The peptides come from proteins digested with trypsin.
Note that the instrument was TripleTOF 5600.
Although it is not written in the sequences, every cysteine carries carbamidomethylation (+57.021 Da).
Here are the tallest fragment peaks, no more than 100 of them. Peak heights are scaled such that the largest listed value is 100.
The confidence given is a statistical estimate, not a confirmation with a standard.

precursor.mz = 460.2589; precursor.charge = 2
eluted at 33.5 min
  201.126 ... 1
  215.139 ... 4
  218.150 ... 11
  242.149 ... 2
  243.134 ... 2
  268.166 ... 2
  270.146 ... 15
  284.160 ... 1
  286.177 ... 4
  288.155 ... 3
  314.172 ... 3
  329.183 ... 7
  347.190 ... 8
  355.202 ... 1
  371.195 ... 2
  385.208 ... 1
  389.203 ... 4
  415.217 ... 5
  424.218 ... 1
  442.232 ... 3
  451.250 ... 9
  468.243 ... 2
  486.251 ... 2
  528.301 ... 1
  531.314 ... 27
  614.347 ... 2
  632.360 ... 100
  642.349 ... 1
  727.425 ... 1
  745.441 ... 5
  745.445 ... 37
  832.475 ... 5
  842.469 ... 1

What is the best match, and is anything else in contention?
1. SSITALEAK [near certain, 99%]

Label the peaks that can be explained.
y2-NH3 201.126
internal IT 215.139
y2 218.150
internal LE 243.134
internal ITA-H2O 268.166
b3-H2O 270.146
internal ITA 286.177
b3 288.155
internal ALE 314.172
y3-H2O 329.183
y3 347.190
b4-H2O 371.195
internal ALEA 385.208
b4 389.203
internal TALE 415.217
b5-H2O 442.232
prec-H2O^2 451.250
y5 531.314
y6-H2O 614.347
y6 632.360
y7 745.445
y8 832.475

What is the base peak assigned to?
At m/z 632.360 the ion is y6, which denotes the last 6 residues (TALEAK), charge 1+.

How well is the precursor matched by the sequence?
Referenced to the computed m/z of 460.2584, the error is +1.1 ppm.

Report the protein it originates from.
Myosin motor domain-containing protein (GSONMT00015812001, A0A060XNK2), residues 1878 to 1886 (shared; other genes: 3).